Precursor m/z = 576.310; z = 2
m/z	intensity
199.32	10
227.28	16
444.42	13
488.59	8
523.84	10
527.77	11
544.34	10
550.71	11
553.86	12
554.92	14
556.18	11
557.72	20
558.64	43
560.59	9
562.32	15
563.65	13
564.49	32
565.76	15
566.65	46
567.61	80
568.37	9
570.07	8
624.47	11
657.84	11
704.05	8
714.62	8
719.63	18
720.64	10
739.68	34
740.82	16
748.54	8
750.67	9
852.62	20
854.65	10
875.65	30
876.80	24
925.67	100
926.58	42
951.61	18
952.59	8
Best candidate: IIADPGFGFSK, 95%
Chemical formula: C55H82N12O15
Calculated monoisotopic mass: 1150.6023 Da
Bond coverage: 4 of 10
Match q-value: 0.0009
Order taken from the database: P5-F7, G8-K11
Peak identities: a2 = 199.32; b2 = 227.28; y6-H2O = 624.47; b7 = 714.62; y7 = 739.68; y7 isotope = 740.82; y8 = 854.65; y9 = 925.67; y9 isotope = 926.58

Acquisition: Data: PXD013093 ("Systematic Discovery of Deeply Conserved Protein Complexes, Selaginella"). Source species: Selaginella moellendorffii. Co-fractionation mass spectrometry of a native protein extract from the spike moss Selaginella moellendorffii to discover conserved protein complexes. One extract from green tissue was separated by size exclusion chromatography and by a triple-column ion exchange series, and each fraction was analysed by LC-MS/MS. Conditions of this sample: run type: fraction series; material: green tissue; extract: native protein extract, size exclusion chromatography; fraction: SEC fraction 03. The proteins were cleaved with trypsin. The instrument used was Orbitrap Fusion Lumos. Fragment tolerance: 0.5 m/z.